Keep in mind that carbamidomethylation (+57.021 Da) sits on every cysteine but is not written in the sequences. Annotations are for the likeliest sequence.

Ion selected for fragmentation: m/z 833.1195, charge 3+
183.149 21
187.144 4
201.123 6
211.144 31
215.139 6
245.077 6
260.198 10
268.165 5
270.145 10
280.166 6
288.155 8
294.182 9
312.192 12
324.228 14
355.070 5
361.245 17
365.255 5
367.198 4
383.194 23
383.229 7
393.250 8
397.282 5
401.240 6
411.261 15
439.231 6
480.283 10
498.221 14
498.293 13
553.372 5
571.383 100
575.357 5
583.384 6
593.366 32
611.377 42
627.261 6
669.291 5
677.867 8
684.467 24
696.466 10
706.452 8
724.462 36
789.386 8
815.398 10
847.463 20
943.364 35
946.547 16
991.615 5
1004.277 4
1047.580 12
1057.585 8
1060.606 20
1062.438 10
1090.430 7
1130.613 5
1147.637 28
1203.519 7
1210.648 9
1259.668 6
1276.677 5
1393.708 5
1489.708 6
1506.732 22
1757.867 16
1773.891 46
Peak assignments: 183.149 = a(2) | 187.144 = internal LT-CO | 201.123 = internal IS | 211.144 = b(2) | 215.139 = internal LT | 245.077 = internal DE | 260.198 = y(2) | 268.165 = internal LPG | 270.145 = internal ISS-H2O | 288.155 = internal ISS | 294.182 = internal PLT-H2O | 312.192 = internal PLT | 324.228 = b(3) | 361.245 = y(3) | 383.194 = internal PGID | 393.250 = b(4)-H2O | 401.240 = internal LISS | 411.261 = b(4) | 480.283 = b(5)-H2O | 498.221 = internal PGIDD | 498.293 = b(5) | 553.372 = y(5)-H2O | 571.383 = y(5) | 583.384 = a(6) | 593.366 = b(6)-H2O | 611.377 = b(6) | 627.261 = internal PGIDDE | 684.467 = y(6) | 696.466 = a(7) | 706.452 = b(7)-H2O | 724.462 = b(7) | 991.615 = b(10) | 1060.606 = y(9) | 1130.613 = y(10)-NH3 | 1147.637 = y(10) | 1276.677 = y(11) | 1489.708 = y(13)-NH3 | 1506.732 = y(13) | 1773.891 = y(16)
ID: PLISSLLPGIDDESNDFLPLTLK (99%)
Mods: none | Elemental formula: C114H185N25O37 | Precursor mass error: +0.1 ppm | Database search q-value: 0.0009 | Source protein: Protein DOP1 (DOP1, Q03921) | Taxon: Saccharomyces cerevisiae | Residues the ladder does not order: P1-L2, P8-I10, N15-F17, P19-L20, L22-K23

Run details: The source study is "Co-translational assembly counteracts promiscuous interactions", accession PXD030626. The biological source of the sample is Saccharomyces cerevisiae. Sample conditions: material: affinity pull-down eluate. Digest: trypsin. The mass spectrometer was Orbitrap Fusion Lumos. Fragments with a clear isotope pattern were recalculated as singly charged ions.